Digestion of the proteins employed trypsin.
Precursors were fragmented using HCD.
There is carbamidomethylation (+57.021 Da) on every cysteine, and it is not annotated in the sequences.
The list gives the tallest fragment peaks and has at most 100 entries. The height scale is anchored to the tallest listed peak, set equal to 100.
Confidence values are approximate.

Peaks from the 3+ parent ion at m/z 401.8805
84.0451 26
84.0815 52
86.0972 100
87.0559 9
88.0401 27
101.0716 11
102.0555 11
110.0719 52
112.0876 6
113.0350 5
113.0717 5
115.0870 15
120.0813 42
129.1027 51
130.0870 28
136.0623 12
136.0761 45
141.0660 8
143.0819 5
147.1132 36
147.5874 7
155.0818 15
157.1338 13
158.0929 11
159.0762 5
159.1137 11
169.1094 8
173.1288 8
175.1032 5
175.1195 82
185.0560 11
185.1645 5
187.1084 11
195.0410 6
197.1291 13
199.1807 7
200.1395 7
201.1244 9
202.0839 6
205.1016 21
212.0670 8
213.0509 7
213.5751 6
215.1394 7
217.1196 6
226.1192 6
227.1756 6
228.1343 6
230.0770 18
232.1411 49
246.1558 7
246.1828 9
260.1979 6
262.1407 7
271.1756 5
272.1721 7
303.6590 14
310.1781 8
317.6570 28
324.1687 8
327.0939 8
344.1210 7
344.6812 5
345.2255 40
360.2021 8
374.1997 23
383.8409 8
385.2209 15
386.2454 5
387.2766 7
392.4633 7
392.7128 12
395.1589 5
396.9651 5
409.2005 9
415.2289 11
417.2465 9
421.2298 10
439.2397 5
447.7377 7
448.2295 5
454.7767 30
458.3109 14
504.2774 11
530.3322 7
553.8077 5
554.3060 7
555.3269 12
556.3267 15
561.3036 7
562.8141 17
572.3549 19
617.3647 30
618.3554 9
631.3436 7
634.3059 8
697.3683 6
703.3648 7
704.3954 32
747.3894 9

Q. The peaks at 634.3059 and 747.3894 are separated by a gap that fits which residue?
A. A residue mass of 113.0841, that of leucine or isoleucine (L/I), matches the observed gap of 113.0835.

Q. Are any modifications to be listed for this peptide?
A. No, there is none to report.

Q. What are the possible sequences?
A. HRDPQLFYK (confident)

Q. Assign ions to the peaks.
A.
| m/z | ion |
|---|---|
| 86.10 | immonium L/I |
| 110.07 | immonium H |
| 84.08 | immonium K-NH3 |
| 129.10 | y1-H2O |
| 136.08 | immonium Y |
| 120.08 | immonium F |
| 147.11 | y1 |
| 130.09 | y1-NH3 |
| 317.66 | b5++ |
| 88.04 | immonium D |
| 84.05 | immonium Q-NH3 |
| 374.20 | b6++ |
| 205.10 | b3++ |
| 101.07 | immonium Q |
| 409.20 | b3 |
| 747.39 | b6 |
| 310.18 | y2 |
| 634.31 | b5 |
| 147.59 | b2++ |
| 447.74 | b7++ |
| 112.09 | immonium R-NH3 |
Likely interfering peptide: DNNLLGR (2+), giving y1 175.12, b2 230.08, y2 232.14, b3 344.12, y3 345.23, y4 458.31, y5 572.35